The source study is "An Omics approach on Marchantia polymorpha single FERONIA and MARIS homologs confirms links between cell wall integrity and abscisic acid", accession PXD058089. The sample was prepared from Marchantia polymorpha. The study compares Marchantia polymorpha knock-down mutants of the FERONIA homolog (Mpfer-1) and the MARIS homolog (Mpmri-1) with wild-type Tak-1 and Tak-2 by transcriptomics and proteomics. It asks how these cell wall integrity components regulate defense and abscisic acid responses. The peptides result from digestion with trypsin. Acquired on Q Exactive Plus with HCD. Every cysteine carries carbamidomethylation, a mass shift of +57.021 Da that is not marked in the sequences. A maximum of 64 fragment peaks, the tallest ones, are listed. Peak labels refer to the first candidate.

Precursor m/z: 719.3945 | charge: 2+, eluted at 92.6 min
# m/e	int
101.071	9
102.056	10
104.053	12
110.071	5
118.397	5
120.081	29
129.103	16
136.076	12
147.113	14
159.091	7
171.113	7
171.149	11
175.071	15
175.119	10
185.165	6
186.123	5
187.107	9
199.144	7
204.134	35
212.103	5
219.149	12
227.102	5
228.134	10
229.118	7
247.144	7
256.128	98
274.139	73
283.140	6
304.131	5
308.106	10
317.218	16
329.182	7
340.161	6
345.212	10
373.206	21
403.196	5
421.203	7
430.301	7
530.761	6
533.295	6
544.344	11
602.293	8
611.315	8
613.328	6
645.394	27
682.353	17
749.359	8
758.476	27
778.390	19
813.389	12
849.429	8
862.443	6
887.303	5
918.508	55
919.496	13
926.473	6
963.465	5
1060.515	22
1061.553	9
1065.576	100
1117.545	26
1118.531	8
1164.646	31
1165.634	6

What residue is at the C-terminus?
Lysine (K)

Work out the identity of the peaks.
y1 (147.113); y2 (204.134); y3 (317.218); y4 (430.301); y5 (544.344); y6 (645.394); y7 (758.476); y8 (918.508); y9 (1065.576); y9^2 (533.295); y10 (1164.646); b2 (175.071); b3 (274.139); b4 (373.206); y1-H2O (129.103); y2-H2O (186.123); y2-NH3 (187.107); b3-H2O (256.128); a4 (345.212); int. LG (171.113); int. VV-CO (171.149); int. VV (199.144); int. VF-CO (219.149); int. NL (228.134); int. VF (247.144); int. FC (308.106); int. LTN (329.182); immonium F (120.081)

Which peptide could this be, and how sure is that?
SSVVFCLTNLLGK [0.99]

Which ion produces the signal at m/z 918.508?
For m/z 918.508, the assignment is y8: the last 8 residues (CLTNLLGK), charge 1+.